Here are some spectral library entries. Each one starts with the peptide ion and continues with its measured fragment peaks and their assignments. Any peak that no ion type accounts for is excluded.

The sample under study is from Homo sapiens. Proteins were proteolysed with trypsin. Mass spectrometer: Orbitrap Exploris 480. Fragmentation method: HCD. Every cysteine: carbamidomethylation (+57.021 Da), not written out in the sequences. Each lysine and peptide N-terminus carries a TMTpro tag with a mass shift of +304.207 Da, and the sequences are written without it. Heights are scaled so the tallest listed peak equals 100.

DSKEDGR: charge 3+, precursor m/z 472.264
[
[232.140,100] y(2)
[175.119,15] y(1)
[420.242,11] b(1)
[158.092,11] y(1)-17
[347.167,10] y(3)
[498.276,8] y(6)^2
[112.087,7] R-17 immonium
[215.114,6] y(2)-17
[592.326,6] b(5)^2
[305.214,6] cleaved tag
[470.291,6] b(3)^2
]
Reliability: high

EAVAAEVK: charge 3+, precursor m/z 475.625
[
[451.320,100] y(1)
[604.362,86] b(3)
[505.294,76] b(2)
[675.399,64] b(4)
[550.388,38] y(2)
[434.257,28] b(1)
[746.437,24] b(5)
[201.087,15] internal AE
[305.214,12] cleaved tag
[576.367,11] a(3)
[143.081,11] internal AA
[875.479,10] b(6)
[173.092,9] internal AE-28
[679.430,9] y(3)
[661.420,7] y(3)-18
[115.087,7] internal AA-28
[477.299,6] a(2)
[750.468,5] y(4)
[406.262,4] a(1)
[647.406,3] a(4)
[272.124,3] internal AAE
]
Reliability: high

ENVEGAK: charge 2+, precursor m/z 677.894
[
[305.215,100] cleaved tag
[451.320,80] y(1)
[548.300,77] b(2)
[776.411,51] b(4)
[434.257,40] b(1)
[579.378,33] y(3)
[647.367,31] b(3)
[708.421,29] y(4)
[904.468,26] b(6)
[807.489,22] y(5)
]
Reliability: high